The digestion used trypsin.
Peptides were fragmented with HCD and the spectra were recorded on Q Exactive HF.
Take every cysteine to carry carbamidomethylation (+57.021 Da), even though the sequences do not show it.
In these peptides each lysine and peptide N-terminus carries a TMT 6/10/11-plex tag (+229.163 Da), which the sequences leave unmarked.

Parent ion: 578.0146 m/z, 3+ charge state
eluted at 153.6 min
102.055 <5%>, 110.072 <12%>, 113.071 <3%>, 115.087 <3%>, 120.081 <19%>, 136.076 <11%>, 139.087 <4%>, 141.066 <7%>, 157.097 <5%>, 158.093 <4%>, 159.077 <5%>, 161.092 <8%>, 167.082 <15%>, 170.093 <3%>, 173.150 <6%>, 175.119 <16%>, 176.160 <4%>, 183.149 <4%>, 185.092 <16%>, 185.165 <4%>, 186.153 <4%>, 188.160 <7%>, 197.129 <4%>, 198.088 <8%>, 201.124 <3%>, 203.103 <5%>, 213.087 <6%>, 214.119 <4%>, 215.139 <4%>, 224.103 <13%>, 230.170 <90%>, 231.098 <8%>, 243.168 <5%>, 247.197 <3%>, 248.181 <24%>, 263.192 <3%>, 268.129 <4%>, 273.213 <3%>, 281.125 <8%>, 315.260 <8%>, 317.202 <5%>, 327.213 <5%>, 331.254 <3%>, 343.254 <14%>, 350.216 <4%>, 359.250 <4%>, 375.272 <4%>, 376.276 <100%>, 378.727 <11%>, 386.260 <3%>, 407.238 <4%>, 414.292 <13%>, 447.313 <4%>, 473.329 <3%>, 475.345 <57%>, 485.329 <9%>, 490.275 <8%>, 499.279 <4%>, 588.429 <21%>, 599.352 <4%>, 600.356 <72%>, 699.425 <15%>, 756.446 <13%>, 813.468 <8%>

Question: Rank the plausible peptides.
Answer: LAADVGGTTELVK [very high]

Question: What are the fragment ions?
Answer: 102.06 [immonium E], 141.07 [int GT-H2O], 157.10 [int VG], 159.08 [int GT], 185.09 [int TT-H2O], 203.10 [int TT], 213.09 [int TE-H2O], 214.12 [int VGG], 230.17 [whole tag], 231.10 [int TE], 315.26 [a_1], 343.25 [b_1], 359.25 [y_1-NH3], 376.28 [y_1], 414.29 [b_2], 475.35 [y_2], 485.33 [b_3], 588.43 [y_3], 600.36 [b_4], 699.43 [b_5], 756.45 [b_6], 813.47 [b_7]

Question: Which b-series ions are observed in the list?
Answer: b1, b2, b3, b4, b5, b6 and b7.